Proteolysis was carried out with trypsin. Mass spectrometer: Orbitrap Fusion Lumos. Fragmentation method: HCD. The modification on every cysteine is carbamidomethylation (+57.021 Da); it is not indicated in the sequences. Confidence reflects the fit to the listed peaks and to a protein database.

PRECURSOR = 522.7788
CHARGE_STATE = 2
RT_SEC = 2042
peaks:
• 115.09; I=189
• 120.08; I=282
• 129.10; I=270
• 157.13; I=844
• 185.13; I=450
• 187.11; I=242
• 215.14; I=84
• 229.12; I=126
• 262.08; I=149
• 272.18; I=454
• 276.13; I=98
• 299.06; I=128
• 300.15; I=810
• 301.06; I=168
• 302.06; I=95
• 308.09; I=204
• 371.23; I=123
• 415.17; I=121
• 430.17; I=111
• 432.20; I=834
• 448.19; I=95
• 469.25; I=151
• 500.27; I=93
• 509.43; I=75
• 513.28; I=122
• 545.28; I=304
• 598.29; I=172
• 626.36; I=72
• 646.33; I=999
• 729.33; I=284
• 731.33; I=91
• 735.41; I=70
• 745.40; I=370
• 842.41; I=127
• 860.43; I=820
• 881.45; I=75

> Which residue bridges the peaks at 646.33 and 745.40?
The distance between the peaks is 99.07, which fits the residue mass of valine (V), 99.07.

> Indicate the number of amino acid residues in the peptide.
Number of residues: 9.

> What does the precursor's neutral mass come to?
By the relation M = (m/z − 1.00728) × 2, M is 1043.543 Da.

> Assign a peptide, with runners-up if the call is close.
1. ALDVTIPCR, probability 99%

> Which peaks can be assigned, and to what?
a2 157.13
b2 185.13
internal-TI 215.14
internal-LD 229.12
b3 300.15
y3-NH3 415.17
y3 432.20
b5 500.27
y4 545.28
y5 646.33
y6 745.40
y7-H2O 842.41
y7 860.43

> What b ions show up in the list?
b2, b3 and b5.

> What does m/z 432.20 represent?
m/z 432.20 corresponds to y3, i.e. the last 3 residues (PCR), charge 1+.